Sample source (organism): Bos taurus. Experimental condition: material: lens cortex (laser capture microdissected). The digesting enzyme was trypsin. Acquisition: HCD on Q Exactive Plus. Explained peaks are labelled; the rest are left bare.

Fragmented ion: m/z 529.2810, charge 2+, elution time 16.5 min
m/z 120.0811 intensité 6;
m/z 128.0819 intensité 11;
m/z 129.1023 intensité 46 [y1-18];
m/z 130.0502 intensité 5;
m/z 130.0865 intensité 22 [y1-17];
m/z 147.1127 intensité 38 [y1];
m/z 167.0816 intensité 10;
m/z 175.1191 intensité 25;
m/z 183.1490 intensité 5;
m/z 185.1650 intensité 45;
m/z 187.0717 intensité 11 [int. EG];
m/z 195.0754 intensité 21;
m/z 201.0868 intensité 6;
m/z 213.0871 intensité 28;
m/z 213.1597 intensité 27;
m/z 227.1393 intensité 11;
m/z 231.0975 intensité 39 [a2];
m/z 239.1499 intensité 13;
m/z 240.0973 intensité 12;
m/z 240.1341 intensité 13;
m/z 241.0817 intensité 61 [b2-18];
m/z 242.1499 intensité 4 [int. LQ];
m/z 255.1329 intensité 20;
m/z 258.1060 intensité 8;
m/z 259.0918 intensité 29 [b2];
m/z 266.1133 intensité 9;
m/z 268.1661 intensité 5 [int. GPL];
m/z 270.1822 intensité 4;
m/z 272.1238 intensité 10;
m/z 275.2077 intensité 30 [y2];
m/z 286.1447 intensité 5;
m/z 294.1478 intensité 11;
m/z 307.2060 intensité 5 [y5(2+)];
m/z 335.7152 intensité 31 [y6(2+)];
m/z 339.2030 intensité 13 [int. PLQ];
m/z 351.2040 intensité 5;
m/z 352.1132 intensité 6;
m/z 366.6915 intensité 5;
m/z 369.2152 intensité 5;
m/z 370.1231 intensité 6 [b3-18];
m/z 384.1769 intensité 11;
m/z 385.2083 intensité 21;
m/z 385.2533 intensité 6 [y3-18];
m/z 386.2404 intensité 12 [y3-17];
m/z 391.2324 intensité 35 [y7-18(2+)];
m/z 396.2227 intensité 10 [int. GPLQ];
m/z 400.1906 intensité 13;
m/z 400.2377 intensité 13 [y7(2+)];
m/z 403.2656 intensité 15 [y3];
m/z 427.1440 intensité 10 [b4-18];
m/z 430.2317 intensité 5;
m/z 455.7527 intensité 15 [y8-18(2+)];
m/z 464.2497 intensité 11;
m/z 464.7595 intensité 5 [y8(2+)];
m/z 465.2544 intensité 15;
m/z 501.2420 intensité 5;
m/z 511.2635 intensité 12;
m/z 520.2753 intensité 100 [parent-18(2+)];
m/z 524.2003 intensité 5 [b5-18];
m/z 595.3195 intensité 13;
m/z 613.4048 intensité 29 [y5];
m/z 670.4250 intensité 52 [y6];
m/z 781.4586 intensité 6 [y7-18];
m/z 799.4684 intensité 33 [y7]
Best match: EEEGPLQKK, high
PTMs: none | Formula: C45H76N12O17 | Mass error: +2.2 ppm | Explained intensity: 61% | Backbone bonds with an ion: 7 of 8 | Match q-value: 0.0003 | Protein match: Filensin (BFSP1, Q06002) | Protein positions: 613-621 | Order not shown by the fragments: P5-L6